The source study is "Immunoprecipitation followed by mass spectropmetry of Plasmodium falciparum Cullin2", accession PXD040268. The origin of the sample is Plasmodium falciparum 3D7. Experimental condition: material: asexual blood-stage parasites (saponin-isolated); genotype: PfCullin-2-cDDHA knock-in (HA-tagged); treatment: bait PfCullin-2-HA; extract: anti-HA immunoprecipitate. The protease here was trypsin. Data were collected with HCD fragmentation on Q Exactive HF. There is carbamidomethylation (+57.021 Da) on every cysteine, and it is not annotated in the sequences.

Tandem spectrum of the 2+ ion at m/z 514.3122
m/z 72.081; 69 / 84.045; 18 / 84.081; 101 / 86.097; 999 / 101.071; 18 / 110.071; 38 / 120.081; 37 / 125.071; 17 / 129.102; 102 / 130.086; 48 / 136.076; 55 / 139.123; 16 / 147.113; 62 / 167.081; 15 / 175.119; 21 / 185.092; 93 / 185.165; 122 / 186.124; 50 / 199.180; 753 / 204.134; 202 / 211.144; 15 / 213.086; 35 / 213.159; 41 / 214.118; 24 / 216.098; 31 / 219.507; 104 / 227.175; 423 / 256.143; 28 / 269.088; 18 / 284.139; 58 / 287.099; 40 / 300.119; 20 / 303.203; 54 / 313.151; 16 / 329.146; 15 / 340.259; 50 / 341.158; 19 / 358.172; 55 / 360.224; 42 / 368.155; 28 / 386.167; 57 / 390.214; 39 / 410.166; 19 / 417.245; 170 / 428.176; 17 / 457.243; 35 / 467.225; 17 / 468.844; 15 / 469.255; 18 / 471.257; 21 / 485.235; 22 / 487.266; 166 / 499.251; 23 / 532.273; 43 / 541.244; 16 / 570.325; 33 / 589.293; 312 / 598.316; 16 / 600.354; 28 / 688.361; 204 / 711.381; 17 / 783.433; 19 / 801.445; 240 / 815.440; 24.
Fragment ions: 72.081 (imm(V)); 84.081 (imm(K-NH3)); 86.097 (imm(L/I)); 129.102 (y1-H2O); 130.086 (y1-NH3); 147.113 (y1); 185.165 (int LV-CO); 186.124 (y2-H2O); 199.180 (a2); 204.134 (y2); 213.159 (int LV); 214.118 (int GGV); 227.175 (b2); 287.099 (int GDGG); 303.203 (y3); 329.146 (int VGDG); 340.259 (b3); 360.224 (y4); 417.245 (y5); 532.273 (y6); 589.293 (y7); 688.361 (y8); 783.433 (y9-H2O); 801.445 (y9)
Best hit: LILVGDGGVGK
Confidence: 99%
Modified residues: none; Precursor mass error: +2.4 ppm; Matched intensity: 76%; Backbone bonds with an ion: 9 of 10; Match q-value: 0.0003; Protein: GTP-binding nuclear protein Ran (P38545)